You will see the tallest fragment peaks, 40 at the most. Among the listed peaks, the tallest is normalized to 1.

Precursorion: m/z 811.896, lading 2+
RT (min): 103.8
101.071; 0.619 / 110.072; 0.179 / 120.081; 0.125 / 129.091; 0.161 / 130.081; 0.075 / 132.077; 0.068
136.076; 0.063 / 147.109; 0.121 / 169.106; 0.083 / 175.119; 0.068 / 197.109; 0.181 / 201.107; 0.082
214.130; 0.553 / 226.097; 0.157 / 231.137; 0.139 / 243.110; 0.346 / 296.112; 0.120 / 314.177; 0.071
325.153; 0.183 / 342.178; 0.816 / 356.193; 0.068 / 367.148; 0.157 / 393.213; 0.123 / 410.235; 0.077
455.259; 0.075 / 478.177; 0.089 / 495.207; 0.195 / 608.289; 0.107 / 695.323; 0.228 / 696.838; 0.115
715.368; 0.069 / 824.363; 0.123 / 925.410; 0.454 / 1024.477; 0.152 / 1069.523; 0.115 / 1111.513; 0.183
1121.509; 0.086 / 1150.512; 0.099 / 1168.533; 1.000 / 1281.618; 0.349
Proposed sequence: VNQIGSVTESLQAC(+45.99)K
Posterior probability: 65%
Other possibilities: VNQIGSVTESIQAC(+45.99)K (prob. 35%)
Mass alone cannot separate the I and L versions.
Neutral mass: 1621.777 Da
Peak assignments (top candidate): 1168.533 is y11+; 342.178 is b3+; 101.071 is immonium Q; 925.410 is y8+; 1281.618 is y12+; 243.110 is int. NQ; 695.323 is y6+; 495.207 is y4+; 1111.513 is y10+; 325.153 is b3-NH3+; 367.148 is y3+; 1024.477 is y9+; 824.363 is y7+; 296.112 is y2+; 608.289 is y5+; 1150.512 is y11-H2O+; 478.177 is y4-NH3+; 455.259 is b4+; 356.193 is int. NQI

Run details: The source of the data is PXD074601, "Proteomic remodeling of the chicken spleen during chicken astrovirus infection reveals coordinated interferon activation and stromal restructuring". Sampled organism(s): Gallus gallus. Recorded for this sample: strain: specific-pathogen-free White Leghorn; material: spleen; time: 4 days post-infection. The protease used was trypsin. The spectra were recorded on Q Exactive.